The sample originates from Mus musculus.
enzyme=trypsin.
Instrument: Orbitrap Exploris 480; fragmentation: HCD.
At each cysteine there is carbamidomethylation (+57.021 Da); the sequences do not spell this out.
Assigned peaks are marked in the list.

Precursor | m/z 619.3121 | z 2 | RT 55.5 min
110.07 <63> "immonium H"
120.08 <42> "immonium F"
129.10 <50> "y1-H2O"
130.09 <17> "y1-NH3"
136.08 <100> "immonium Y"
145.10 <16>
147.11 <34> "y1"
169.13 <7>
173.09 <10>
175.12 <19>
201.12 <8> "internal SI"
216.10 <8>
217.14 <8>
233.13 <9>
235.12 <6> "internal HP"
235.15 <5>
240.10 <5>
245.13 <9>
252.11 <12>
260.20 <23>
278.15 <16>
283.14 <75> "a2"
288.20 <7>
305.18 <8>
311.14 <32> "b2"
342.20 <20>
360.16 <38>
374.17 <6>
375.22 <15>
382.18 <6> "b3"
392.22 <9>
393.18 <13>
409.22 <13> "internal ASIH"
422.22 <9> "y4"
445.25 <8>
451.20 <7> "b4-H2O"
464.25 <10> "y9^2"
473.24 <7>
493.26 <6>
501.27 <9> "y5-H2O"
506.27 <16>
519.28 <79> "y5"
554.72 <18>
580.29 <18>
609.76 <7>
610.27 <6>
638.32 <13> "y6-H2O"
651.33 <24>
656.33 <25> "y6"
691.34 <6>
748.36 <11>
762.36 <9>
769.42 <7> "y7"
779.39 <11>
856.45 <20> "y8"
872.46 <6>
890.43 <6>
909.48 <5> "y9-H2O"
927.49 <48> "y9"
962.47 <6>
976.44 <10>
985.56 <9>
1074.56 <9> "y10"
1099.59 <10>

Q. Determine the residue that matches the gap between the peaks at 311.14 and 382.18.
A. The residue matching the gap of 71.04 is alanine (A), residue mass 71.04.

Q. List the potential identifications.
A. YFASIHPSSTK, 0.99